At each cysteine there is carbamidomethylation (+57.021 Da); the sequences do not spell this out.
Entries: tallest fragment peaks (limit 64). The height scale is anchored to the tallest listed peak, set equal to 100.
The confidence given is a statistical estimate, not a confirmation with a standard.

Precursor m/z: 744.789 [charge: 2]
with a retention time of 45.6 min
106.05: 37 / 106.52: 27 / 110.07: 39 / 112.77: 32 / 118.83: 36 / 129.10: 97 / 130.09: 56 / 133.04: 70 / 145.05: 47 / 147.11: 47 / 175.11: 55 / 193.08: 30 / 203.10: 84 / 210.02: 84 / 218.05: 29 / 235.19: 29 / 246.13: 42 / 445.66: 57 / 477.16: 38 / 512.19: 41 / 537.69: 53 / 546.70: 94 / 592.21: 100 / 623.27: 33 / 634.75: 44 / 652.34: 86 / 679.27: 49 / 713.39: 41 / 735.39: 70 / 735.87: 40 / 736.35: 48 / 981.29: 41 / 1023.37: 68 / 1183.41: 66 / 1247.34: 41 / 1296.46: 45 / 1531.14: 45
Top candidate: TTCCRPSCCISS
Match probability: 99%
Could also be: nothing close
Mods: only the fixed ones | Elemental formula: C54H93N19O22S4 | Calculated monoisotopic mass: 1487.5625 Da | Matched intensity: 31% | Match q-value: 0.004 | Source protein: Keratin-associated protein 4-3 (KRTAP4-3, Q9BYR4) | Species: Homo sapiens | Measured neutral mass: 1487.563 Da | Cleavage: one end was not made by the enzyme
Marked peaks: y1 106.05; imm C(cam) 133.04; a2 175.11; y2 193.08; b2 203.10; b8++ 512.19; b9++ 592.21; b5 679.27; b8 1023.37; b9 1183.41

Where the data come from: Species in the dataset: Homo sapiens and Mus musculus. Digest: trypsin. The measurements were made on Q Exactive.